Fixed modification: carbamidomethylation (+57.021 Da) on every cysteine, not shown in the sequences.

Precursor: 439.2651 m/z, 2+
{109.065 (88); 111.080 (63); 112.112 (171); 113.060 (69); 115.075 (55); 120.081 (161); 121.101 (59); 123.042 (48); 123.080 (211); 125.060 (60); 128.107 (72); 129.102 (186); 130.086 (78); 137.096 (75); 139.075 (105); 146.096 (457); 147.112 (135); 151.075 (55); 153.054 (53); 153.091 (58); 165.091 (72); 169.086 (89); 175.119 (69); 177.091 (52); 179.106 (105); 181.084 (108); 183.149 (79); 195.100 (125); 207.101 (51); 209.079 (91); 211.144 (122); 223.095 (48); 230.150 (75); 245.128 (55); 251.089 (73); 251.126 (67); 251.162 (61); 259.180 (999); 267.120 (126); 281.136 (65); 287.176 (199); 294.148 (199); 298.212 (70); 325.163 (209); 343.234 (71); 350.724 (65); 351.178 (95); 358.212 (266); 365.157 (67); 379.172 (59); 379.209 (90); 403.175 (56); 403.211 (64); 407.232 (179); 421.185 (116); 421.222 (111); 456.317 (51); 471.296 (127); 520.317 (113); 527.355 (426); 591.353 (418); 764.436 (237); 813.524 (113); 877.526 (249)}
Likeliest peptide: (+26.02)-LFAILM(+15.99)K (toss-up)
Observed mass: 876.516 Da
Fragment matches: 259.180 a2; 527.355 y5-CH4SO; 591.353 y5; 358.212 b3; 877.526 precursor; 294.148 y2; 287.176 b2; 129.102 y1-H2O; 407.232 y3; 112.112 a1; 120.081 Imm-F; 147.112 y1; 471.296 b4; 520.317 y4; 130.086 y1-NH3; 230.150 y2-CH4SO; 343.234 y3-CH4SO; 298.212 internal AIL; 456.317 y4-CH4SO

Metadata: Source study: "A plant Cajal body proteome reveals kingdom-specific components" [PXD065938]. The sample was taken from Nicotiana benthamiana. Conditions of this sample: material: leaf nuclear fractions and isolated Cajal bodies; extract: fluorescence-activated sorted nuclei and particles, crosslink reversed; method: label-free, Orbitrap Exploris 480, top20 HCD; pooled peak list. Proteolysis: trypsin. Charge deconvolution was applied to those fragments whose charge was readable.